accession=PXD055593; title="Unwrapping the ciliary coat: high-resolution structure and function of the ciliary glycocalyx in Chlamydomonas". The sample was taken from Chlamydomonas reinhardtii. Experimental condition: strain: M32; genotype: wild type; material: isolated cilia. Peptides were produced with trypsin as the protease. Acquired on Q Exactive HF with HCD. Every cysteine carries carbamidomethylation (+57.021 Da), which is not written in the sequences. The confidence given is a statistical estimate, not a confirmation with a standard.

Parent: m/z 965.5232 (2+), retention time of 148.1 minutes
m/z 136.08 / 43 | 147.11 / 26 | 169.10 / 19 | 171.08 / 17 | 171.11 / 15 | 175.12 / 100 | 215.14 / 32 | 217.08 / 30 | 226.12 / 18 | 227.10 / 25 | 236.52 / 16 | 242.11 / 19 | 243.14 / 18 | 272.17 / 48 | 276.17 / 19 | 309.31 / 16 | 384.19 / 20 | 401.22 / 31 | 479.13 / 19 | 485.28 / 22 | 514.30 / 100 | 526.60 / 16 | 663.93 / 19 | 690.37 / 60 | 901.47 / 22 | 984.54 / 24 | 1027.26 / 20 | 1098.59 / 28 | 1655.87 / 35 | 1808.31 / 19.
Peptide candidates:
1) FKSENILNLELDLPER | fairly high, 90%
Formula: C86H140N22O28
Calculated monoisotopic mass: 1929.0207 Da
Mass error: +5.8 ppm
Intensity explained: 36%
Bond coverage: 6 of 15
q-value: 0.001
Measured neutral mass: 1929.032 Da
Residues the ladder does not order: F1-K2, S3-L7, L9-D12, P14-E15
Matched peaks: 175.12 is y1+, 276.17 is b2+, 384.19 is y3-NH3+, 401.22 is y3+, 514.30 is y4+, 984.54 is y8+, 1098.59 is y9+